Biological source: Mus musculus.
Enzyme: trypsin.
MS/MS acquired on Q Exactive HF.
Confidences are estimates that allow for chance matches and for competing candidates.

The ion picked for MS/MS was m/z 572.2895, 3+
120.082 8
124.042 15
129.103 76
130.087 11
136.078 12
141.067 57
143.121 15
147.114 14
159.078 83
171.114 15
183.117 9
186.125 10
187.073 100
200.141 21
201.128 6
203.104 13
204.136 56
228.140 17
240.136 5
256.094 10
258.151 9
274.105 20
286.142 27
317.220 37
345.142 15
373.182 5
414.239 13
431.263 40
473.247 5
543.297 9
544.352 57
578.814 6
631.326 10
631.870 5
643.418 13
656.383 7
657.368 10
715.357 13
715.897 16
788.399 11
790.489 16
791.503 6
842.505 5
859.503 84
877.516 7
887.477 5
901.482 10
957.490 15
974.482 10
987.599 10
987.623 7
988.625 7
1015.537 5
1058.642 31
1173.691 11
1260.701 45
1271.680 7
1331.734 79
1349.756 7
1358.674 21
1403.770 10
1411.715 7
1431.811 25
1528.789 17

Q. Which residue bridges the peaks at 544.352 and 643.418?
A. Taking the difference yields 99.066, in agreement with valine (V), residue mass 99.068.

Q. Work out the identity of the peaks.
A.
187.073 → b2
859.503 → y8-H3PO4
159.078 → a2
1331.734 → y13-H3PO4
129.103 → y1-H2O
544.352 → y5
204.136 → y2
1260.701 → y12-H3PO4
431.263 → y4
317.220 → y3
1058.642 → y10-H3PO4
286.142 → b3
1358.674 → y12
200.141 → internal-AK
274.105 → internal-ASD
1528.789 → y14
790.489 → y7
171.114 → internal-VA
143.121 → internal-VA-CO
345.142 → internal-ASDA
957.490 → y8
147.114 → y1
643.418 → y6
715.357 → y13++
414.239 → y4-NH3
130.087 → y1-NH3
256.094 → internal-ASD-H2O
186.125 → y2-H2O
987.599 → y9-H3PO4
543.297 → y9++
120.082 → imm. F
1411.715 → y13-H2O
578.814 → y10++

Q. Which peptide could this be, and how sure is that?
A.
* GEVASDAKS[Phospho]FVLNLGK, probability 0.99

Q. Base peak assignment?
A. Ion b2 is the peak at m/z 187.073: the first 2 residues (GE), charge 1+.

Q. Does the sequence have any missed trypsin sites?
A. Uncut after K8; total 1.

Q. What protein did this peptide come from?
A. Galectin-1 (Lgals1, P16045), residues 22 to 37.

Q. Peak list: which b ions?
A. b2 and b3.